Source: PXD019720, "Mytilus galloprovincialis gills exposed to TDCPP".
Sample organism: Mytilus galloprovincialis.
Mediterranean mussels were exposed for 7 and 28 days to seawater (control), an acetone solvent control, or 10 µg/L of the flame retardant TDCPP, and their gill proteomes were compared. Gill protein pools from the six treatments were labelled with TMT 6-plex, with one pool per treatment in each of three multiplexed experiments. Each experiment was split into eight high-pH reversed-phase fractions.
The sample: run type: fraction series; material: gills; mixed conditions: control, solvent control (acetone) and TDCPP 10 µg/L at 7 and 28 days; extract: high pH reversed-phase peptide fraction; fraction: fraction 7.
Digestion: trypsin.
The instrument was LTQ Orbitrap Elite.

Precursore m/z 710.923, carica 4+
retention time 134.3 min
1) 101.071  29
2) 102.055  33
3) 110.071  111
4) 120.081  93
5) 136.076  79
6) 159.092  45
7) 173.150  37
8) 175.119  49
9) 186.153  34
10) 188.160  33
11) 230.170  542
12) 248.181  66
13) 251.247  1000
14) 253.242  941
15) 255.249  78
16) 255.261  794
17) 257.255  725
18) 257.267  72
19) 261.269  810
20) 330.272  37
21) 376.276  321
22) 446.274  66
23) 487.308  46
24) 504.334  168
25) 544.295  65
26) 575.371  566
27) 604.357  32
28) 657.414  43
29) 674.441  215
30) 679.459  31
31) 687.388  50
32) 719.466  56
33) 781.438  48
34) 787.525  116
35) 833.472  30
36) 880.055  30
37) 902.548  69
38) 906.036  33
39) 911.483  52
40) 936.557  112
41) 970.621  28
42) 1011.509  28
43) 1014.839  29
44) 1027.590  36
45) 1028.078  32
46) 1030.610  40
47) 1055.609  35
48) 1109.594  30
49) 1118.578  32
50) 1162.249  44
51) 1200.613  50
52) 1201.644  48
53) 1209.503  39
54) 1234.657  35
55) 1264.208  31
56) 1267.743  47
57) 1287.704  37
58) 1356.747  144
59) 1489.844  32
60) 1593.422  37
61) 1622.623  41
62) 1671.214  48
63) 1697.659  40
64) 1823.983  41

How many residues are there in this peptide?
16 residues in total.

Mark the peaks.
* 101.071 = imm Q
* 102.055 = imm E
* 120.081 = imm F
* 136.076 = imm Y
* 230.170 = whole tag
* 376.276 = y1
* 487.308 = y2-NH3
* 504.334 = y2
* 575.371 = y3
* 604.357 = b9^3
* 657.414 = y4-NH3
* 674.441 = y4
* 787.525 = y5
* 902.548 = y6
* 906.036 = b9^2
* 936.557 = b4
* 1027.590 = b11^2
* 1030.610 = y7
* 1287.704 = y9

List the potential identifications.
#1 [+229.1629]-K[+229.1629]AYDLFK[+229.1629]EQQDLVAQK[+229.1629], probability 0.99

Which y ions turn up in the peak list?
y1, y2, y3, y4, y5, y6, y7 and y9.

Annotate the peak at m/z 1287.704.
Ion: y9. m/z: 1287.704. Corresponds to the last 9 residues (EQQDLVAQK), charge 1+.

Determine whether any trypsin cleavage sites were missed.
2 (after K1 and K7).

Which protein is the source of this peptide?
CCDC81 HU domain-containing protein (MGAL_10B040399, A0A8B6F3E2), residues 577 to 592.